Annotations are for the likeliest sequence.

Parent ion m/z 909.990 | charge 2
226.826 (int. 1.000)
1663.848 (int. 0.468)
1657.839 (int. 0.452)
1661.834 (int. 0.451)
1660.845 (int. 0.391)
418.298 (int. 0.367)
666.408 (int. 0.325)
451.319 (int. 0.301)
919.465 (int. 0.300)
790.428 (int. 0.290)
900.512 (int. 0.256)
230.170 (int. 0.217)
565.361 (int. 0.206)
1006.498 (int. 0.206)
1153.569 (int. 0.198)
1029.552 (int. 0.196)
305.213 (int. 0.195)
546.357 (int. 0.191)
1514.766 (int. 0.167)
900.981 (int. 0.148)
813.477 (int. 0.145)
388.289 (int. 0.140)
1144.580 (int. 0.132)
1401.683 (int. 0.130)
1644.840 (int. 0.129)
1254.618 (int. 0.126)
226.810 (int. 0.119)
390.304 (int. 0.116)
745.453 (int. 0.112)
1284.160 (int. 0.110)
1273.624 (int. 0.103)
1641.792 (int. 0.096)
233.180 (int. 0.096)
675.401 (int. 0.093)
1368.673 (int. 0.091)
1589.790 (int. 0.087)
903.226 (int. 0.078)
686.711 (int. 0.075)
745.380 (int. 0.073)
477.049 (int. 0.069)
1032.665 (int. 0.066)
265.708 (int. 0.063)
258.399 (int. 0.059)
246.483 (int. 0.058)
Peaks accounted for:
y1 +K(tmtpro)	451.319
y2 +N	565.361
y3 +T	666.408
y4 +F	813.477
y5 +S	900.512
y6 +E	1029.552
y7 +D	1144.580
y8 +E	1273.624
y9 +Q	1401.683
b1 +(tmtpro)-L	418.298
b2 +Q	546.357
b3 +E	675.401
b4 +D	790.428
b5 +E	919.465
b6 +S	1006.498
b7 +F	1153.569
b8 +T	1254.618
b9 +N	1368.673
a1	390.304
precursor-H2O²⁺	900.981
cleaved tag	305.213
Leading candidate: (tmtpro)-LQEDESFTNK(tmtpro), 99%
PTMs: a TMTpro tag on the N-terminus and a TMTpro tag on K10
Molecular formula: C67[13C]14H129N15[15N]4O27
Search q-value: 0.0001

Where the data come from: Proteins were digested with trypsin. Instrument = Orbitrap Fusion Lumos.